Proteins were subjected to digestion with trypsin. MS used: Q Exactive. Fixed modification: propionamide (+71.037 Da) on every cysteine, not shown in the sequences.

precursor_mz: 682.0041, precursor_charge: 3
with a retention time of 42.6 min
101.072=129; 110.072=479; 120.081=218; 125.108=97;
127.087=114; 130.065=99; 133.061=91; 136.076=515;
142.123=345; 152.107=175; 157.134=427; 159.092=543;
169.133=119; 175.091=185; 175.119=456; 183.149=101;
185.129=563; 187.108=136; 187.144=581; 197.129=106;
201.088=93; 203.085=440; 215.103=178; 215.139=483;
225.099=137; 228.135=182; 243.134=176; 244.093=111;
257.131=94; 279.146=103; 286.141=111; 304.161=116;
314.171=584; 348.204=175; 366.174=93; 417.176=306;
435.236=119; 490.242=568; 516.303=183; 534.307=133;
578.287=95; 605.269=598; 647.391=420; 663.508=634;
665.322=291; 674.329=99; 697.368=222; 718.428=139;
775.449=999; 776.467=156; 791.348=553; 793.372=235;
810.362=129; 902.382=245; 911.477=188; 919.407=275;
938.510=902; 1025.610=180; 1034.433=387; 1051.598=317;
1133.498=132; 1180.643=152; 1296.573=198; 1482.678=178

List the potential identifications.
1) LTPIHSVYVDQWDWER (99%)

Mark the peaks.
101.072 imm(Q); 110.072 imm(H); 136.076 imm(Y); 159.092 imm(W); 175.119 y1; 187.144 a2; 197.129 b2-H2O; 215.139 b2; 304.161 y2; 348.204 int. PIH; 435.236 int. PIHS; 490.242 y3; 534.307 int. PIHSV; 605.269 y4; 697.368 int. PIHSVY; 791.348 y5; 810.362 y12++; 902.382 y6-NH3; 919.407 y6; 1034.433 y7; 1133.498 y8; 1296.573 y9; 1482.678 y11

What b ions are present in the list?
b2.